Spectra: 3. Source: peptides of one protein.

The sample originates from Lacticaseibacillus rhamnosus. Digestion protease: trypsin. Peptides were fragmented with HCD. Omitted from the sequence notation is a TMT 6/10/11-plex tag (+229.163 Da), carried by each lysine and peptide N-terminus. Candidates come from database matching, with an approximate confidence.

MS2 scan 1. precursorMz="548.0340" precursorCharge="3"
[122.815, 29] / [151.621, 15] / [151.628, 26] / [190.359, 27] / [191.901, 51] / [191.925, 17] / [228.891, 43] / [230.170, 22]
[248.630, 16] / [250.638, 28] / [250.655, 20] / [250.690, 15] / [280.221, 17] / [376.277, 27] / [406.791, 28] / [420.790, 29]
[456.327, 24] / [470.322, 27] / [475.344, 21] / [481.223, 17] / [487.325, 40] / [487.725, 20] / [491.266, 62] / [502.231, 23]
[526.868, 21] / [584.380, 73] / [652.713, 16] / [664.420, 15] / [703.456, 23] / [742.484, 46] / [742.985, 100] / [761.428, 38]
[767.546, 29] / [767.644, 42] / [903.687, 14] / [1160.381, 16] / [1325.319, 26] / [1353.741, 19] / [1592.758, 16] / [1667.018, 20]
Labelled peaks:
mz,ion
230.170,cleaved tag
376.277,y1
420.790,b4^2
470.322,b5^2
475.344,y2
526.868,b6^2
584.380,b7^2
703.456,y4
Peptide call: KGPVVIDVK (confidence 0.99)

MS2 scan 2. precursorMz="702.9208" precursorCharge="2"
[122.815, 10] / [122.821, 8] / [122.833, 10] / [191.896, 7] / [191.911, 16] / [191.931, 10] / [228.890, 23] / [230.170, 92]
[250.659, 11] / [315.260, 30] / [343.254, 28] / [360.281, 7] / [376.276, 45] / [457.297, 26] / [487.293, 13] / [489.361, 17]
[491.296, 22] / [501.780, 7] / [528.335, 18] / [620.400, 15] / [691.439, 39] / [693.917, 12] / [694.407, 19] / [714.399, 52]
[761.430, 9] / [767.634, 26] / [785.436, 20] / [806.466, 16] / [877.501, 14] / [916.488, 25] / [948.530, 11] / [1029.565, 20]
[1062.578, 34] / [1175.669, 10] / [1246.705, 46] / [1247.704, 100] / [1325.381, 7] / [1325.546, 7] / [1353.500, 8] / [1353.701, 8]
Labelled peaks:
mz,ion
230.170,cleaved tag
315.260,a1
343.254,b1
376.276,y1
457.297,b2
489.361,y2
528.335,b3
620.400,y3
691.439,y4
693.917,precursor-H2O^2
694.407,precursor-NH3^2
714.399,b5
785.436,b6
806.466,y5
877.501,y6
1029.565,b8
1062.578,y8
Peptide call: INAADAMIK (confidence 0.99)

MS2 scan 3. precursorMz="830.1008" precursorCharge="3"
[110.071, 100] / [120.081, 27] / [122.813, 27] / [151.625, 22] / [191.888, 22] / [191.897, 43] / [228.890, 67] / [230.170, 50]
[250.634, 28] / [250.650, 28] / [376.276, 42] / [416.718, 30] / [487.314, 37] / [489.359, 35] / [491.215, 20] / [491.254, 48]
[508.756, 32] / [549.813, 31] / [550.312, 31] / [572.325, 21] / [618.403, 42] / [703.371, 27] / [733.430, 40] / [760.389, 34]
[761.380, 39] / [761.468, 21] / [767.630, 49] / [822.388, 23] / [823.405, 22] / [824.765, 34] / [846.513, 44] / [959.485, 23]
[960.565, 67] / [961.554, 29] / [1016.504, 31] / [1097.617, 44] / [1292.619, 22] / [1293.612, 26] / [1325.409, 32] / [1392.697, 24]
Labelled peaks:
mz,ion
110.071,immonium H
120.081,immonium F
230.170,cleaved tag
376.276,y1
489.359,y2
572.325,b4
618.403,y3
703.371,b5
733.430,y4
760.389,b6
846.513,y5
959.485,b8
960.565,y6
1016.504,b9
1097.617,y7
1292.619,b11
1293.612,b11 isotope
Peptide call: AAEAMGAQGFEVHNLDELK (confidence 0.99)

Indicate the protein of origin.
Pyruvate oxidase (spxB, A0AAP8LWI6).

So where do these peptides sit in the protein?
INAADAMIK (5-13), AAEAMGAQGFEVHNLDELK (495-513), KGPVVIDVK (523-531).

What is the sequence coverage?
6% (37 of 584 residues).